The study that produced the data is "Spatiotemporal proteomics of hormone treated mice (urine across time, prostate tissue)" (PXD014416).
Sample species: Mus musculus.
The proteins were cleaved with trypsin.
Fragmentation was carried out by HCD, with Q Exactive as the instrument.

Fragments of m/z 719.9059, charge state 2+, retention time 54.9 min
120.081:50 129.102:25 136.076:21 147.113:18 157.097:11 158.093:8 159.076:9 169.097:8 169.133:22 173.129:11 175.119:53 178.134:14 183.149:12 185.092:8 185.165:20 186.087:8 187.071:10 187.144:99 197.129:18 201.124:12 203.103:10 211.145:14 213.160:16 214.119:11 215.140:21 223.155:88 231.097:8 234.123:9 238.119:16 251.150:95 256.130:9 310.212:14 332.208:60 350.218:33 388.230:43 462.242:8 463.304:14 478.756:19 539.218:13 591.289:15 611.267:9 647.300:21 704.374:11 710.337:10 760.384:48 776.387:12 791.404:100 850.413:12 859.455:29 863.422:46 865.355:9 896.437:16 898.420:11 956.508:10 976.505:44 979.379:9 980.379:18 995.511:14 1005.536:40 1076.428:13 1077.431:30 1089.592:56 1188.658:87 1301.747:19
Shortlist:
- HLVLLSSVSDAAAR, near certain
Mods: none
Elemental formula: C62H107N19O20
Calculated monoisotopic mass: 1437.7940 Da
Mass error: +2.3 ppm
Species: Mus musculus
Observed mass: 1437.797 Da
Peak identities:
m/z 251.150: b2+
m/z 223.155: a2+
m/z 1188.658: y12+
m/z 332.208: b3-H2O+
m/z 1089.592: y11+
m/z 175.119: y1+
m/z 863.422: y9+
m/z 976.505: y10+
m/z 388.230: y4+
m/z 350.218: b3+
m/z 185.165: int(LV-CO)
m/z 1301.747: y13+
m/z 213.160: int(LV)
m/z 463.304: b4+
m/z 776.387: y8+
m/z 201.124: int(LS)
m/z 214.119: int(AAA)
m/z 173.129: int(LS-CO)
m/z 187.071: int(DA)
m/z 159.076: int(DA-CO)
m/z 158.093: y1-NH3+